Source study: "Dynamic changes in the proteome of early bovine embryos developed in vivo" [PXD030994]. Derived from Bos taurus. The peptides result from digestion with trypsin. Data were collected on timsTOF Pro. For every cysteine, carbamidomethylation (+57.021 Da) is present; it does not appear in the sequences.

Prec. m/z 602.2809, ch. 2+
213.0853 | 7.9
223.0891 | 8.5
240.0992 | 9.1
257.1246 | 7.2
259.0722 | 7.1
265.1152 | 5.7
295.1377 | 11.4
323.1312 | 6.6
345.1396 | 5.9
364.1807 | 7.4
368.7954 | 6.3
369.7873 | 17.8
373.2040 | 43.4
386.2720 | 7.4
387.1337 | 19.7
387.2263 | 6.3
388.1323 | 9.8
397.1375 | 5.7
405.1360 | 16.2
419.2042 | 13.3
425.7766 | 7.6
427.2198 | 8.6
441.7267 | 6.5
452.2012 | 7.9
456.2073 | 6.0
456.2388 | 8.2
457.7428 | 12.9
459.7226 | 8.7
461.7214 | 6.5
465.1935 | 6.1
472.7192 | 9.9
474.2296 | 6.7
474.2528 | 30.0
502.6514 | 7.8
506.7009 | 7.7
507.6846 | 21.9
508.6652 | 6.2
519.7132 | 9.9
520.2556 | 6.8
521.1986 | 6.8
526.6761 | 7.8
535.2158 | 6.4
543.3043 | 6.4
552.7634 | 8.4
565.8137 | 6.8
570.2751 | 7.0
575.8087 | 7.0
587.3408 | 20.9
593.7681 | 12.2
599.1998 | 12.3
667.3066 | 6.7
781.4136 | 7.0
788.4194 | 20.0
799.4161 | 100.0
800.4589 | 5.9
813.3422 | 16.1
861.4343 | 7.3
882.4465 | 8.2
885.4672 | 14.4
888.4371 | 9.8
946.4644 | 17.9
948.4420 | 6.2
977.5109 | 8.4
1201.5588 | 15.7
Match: EQM(+15.99)PDITPEK
Probability correct: 99%
Matched intensity: 45% | Backbone bonds with an ion: 5 of 9 | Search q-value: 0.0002
Peak identities: 799.4161 = y7; 373.2040 = y3; 474.2528 = y4; 587.3408 = y5; 387.1337 = b3-18; 946.4644 = y8; 405.1360 = b3; 813.3422 = b7-18; 599.1998 = b5-18; 593.7681 = prec-17^2; 240.0992 = b2-18; 427.2198 = internal PDIT; 456.2388 = y4-18; 882.4465 = y8-64; 570.2751 = prec-64^2; 781.4136 = y7-18